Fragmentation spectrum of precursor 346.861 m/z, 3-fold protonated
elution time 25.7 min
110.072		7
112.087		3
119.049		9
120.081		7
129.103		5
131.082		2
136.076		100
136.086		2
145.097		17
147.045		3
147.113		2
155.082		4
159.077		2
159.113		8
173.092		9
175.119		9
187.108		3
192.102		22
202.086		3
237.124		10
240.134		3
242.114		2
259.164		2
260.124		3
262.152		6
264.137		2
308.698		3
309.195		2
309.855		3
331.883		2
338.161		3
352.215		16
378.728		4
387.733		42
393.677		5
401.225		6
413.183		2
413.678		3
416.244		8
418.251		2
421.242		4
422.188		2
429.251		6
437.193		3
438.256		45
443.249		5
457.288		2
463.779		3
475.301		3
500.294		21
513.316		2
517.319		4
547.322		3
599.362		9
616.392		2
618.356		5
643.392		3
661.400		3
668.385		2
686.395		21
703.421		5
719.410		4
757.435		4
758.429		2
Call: YTASVVRSR, probability 0.99
Chemical formula: C44H75N15O14 | Backbone bonds with an ion: 8 of 8 | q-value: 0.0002 | Protein: Cyclic AMP-responsive element-binding protein 3-like protein 2 (CREB3L2, Q70SY1) | Species: Homo sapiens | Precursor neutral mass: 1037.561 Da
Ion assignments:
175.12,y1
262.15,y2
418.25,y3
517.32,y4
259.16,y4^2
616.39,y5
308.70,y5^2
703.42,y6
352.22,y6^2
387.73,y7^2
438.26,y8^2
401.23,y3-NH3
500.29,y4-NH3
599.36,y5-NH3
686.40,y6-NH3
757.44,y7-NH3
378.73,y7-H2O^2
429.25,y8-H2O^2
237.12,a2
131.08,int(AS-CO)
145.10,int(TA-CO)
155.08,int(TA-H2O)
159.08,int(AS)
159.11,int(SV-CO)
173.09,int(TA)
187.11,int(SV)
242.11,int(TAS-H2O)
260.12,int(TAS)
112.09,Imm-R-NH3
136.08,Imm-Y

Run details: The specimen is from Homo sapiens. The sample: clinical group: acute myeloid leukemia; extract: HLA-bound peptides (immunoprecipitation). Was there a digestion step? No, the peptides were measured without protease treatment. For these spectra the fragmentation method was HCD.